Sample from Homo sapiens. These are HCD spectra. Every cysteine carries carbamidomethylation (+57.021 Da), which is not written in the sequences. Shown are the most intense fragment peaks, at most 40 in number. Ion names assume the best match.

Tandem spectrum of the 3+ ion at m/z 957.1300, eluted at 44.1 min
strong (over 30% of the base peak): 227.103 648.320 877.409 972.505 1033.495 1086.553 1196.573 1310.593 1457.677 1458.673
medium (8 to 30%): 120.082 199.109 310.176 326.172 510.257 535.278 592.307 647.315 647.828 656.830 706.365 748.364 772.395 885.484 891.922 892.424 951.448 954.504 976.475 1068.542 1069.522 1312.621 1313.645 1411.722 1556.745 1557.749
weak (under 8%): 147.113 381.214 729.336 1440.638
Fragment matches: 147.113 -> y1 +K; 310.176 -> y2 +Y; 381.214 -> y3 +A; 510.257 -> y4 +E; 647.315 -> y5 +H; 748.364 -> y6 +T; 877.409 -> y7 +E; 976.475 -> y8 +V; 1033.495 -> y9 +G; 1196.573 -> y10 +Y; 1310.593 -> y11 +N; 1457.677 -> y12 +F; 729.336 -> y12++; 1556.745 -> y13 +V; 891.922 -> y15++ +PE; 1440.638 -> y12-NH3; 1069.522 -> b10-H2O; 951.448 -> parent-NH3+++; 199.109 -> int PE-CO; 227.103 -> int PE; 326.172 -> int PEV; 120.082 -> imm F; 892.424 -> y15++ M+1; 1458.673 -> y12 M+1; 1557.749 -> y13 M+1
What it could be:
#1 [+42.0106]-DKDITGTLSNPEVFNYGVETHEAYK, 90%
Precursor error: +7.9 ppm | Intensity explained: 61% | Organism: Homo sapiens | Measured neutral mass: 2868.368 Da | Order taken from the database: D1-N10, P11-E12